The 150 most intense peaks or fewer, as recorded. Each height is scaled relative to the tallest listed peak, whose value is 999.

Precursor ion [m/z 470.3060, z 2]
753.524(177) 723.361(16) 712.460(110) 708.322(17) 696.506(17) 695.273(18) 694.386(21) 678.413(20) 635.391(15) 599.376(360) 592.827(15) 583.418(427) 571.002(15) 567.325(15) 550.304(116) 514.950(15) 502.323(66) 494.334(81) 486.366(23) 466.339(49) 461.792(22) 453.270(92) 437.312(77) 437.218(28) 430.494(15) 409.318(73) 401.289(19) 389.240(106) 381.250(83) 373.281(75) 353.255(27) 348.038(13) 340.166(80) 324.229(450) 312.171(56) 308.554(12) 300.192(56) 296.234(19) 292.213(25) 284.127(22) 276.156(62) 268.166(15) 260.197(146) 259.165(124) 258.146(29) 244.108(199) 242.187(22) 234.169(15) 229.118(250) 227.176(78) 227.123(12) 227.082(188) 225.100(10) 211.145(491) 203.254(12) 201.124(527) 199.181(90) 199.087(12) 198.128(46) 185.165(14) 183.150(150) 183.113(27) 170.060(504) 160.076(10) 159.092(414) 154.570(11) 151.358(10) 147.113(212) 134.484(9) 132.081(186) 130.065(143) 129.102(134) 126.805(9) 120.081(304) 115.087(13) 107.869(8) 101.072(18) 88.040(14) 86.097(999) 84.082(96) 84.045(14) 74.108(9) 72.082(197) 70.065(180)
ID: WGIPLIIK (prob. 0.99)
Chemical formula: C48H78N10O9
Mass error: +2.3 ppm
Share of listed intensity explained: 43%
Bond coverage: 7 of 7
Protein: PP-loop family protein (FUT82_07090, A0A0B7H2A7)
Measured neutral mass: 938.597 Da
Ion assignments: 147.11: y1 +K; 260.20: y2 +I; 373.28: y3 +I; 486.37: y4 +L; 583.42: y5 +P; 292.21: y5(2+); 696.51: y6 +I; 753.52: y7 +G; 244.11: b2 +WG; 567.33: b5 +IPL; 129.10: y1-18; 242.19: y2-18; 461.79: precursor-17(2+); 268.17: int GIP; 324.23: int IPL; 381.25: int GIPL; 437.31: int IPLI; 70.07: immonium P; 84.08: immonium K-17; 86.10: immonium L/I; 159.09: immonium W

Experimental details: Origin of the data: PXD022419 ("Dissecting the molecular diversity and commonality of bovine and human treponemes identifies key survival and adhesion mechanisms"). Conditions of this sample: organism: Treponema phagedenis; material: cell pellet. The enzyme used for digestion was trypsin. MS used: Q Exactive.